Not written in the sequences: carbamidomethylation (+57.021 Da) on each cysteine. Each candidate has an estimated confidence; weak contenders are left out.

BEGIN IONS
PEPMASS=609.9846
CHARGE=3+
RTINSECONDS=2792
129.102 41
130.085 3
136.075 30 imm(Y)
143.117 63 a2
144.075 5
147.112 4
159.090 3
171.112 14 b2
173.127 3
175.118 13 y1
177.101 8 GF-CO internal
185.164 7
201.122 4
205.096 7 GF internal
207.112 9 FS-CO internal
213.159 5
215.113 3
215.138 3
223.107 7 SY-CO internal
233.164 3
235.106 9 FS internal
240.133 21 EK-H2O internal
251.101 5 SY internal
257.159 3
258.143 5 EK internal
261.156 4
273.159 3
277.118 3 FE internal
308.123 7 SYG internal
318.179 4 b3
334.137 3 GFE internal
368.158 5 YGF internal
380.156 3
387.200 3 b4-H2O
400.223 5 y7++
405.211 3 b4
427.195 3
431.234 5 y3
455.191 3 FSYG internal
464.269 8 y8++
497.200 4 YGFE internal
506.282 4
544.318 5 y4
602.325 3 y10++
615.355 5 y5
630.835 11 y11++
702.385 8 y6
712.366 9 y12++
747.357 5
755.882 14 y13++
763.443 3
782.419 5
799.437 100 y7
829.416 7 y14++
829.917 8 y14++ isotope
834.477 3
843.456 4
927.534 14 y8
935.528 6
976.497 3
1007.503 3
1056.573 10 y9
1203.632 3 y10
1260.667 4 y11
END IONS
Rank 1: GIFSYGFEKPSAIQQR (confidence 0.99)
Error: +0.2 ppm
Share of listed intensity explained: 77%
Bond coverage: 13 of 15
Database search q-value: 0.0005
Taxon: Phaeodactylum tricornutum
Precursor neutral mass: 1826.932 Da
Order not fixed by the main ion series: G1-I2

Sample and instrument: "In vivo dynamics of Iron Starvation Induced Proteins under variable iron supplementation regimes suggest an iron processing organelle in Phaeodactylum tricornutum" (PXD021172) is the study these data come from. Sample organism: Phaeodactylum tricornutum. The sample: material: cells. The protease used was trypsin. Instrument: Q Exactive Plus.